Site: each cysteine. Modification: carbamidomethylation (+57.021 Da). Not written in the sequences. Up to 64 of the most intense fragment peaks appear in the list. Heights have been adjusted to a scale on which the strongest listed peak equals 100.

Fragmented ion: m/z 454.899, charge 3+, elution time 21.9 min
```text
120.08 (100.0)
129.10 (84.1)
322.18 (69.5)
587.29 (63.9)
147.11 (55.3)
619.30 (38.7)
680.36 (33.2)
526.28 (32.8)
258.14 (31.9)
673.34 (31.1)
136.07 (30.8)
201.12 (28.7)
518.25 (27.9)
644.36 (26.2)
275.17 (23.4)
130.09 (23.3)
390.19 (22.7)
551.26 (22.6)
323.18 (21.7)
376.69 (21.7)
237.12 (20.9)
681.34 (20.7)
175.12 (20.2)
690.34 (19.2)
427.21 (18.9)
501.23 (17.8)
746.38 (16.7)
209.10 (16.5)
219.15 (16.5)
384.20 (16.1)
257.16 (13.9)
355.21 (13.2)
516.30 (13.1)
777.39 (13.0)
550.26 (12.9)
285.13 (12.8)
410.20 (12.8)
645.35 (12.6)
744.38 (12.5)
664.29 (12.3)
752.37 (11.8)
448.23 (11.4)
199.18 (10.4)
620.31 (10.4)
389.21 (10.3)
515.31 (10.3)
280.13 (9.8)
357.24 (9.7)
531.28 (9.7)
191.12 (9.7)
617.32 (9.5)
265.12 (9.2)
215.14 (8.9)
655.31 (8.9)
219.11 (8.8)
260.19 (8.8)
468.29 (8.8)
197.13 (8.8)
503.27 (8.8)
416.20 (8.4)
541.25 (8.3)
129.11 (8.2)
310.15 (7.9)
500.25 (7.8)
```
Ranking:
1. VFHAAFATQDQK, 99%
Formula: C62H91N17O18
Explained intensity: 48%
Matched peaks: 120.08 = imm. F, 129.10 = y1-H2O, 130.09 = y1-NH3, 147.11 = y1, 219.11 = b4-H2O²⁺, 219.15 = a2, 257.16 = y2-H2O, 258.14 = y2-NH3, 275.17 = y2, 310.15 = y5²⁺, 384.20 = b3, 390.19 = y3, 410.20 = y7-H2O²⁺, 427.21 = int(FHAA), 500.25 = y4-H2O, 501.23 = y4-NH3, 518.25 = y4, 526.28 = b5, 550.26 = y10-NH3²⁺, 619.30 = y5, 673.34 = b6, 690.34 = y6, 744.38 = b7

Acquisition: Peptides were produced with trypsin as the protease. The instrument in this experiment was Orbitrap Exploris 480; ions were fragmented by HCD.